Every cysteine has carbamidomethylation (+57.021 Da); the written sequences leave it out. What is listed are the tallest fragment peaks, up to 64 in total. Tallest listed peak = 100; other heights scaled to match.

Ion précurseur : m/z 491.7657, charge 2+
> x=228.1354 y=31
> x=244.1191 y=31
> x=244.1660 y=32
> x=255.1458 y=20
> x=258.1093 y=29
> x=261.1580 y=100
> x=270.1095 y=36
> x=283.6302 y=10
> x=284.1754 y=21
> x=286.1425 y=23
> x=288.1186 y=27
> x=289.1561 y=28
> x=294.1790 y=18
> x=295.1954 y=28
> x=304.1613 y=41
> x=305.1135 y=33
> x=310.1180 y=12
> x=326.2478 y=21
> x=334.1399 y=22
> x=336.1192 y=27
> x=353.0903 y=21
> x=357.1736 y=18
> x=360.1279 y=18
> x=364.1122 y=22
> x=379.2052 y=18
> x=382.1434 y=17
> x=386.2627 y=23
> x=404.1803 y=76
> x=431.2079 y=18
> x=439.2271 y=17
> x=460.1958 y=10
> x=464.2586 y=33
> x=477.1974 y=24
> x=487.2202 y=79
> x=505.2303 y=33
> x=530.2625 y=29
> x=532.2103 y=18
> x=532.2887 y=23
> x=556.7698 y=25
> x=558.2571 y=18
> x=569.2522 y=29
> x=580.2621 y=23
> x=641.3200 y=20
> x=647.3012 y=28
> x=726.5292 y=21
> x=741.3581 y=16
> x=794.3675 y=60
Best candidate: (+26.02)-VYDTALFK (confidence 0.90)
Order not shown by the fragments: V1-Y2, A5-L6, F7-K8
Ions assigned: 261.16 [a2] | 270.11 [internal DTA-H2O] | 288.12 [internal DTA] | 289.16 [b2] | 294.18 [y2] | 404.18 [b3] | 487.22 [b4-H2O] | 505.23 [b4] | 558.26 [b5-H2O]

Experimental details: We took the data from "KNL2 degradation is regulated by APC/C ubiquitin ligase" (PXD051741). In terms of species, the sample is from Arabidopsis thaliana. Recorded for this sample: extract: IgG bead affinity purification, in-gel tryptic digest. enzyme=trypsin. Instrument used: maXis.